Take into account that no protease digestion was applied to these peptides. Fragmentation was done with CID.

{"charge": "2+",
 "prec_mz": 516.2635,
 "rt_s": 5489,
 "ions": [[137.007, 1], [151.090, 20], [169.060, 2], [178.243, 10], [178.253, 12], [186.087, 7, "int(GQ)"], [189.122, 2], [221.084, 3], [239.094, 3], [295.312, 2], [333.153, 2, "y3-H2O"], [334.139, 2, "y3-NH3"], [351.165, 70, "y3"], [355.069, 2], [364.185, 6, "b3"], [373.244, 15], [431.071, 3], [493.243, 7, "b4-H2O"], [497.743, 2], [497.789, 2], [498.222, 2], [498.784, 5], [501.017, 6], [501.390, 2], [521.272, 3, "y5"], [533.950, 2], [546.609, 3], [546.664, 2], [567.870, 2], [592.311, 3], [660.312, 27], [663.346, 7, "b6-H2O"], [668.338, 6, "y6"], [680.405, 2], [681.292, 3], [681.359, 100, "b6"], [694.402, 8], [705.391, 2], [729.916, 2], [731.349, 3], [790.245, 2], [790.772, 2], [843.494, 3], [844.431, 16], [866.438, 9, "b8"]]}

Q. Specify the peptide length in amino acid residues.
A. 9 amino acid residues.

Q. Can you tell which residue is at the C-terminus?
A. Phenylalanine, i.e. F.

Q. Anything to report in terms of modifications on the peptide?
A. Nope.

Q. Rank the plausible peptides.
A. VYTFGLGQF
How sure: 0.99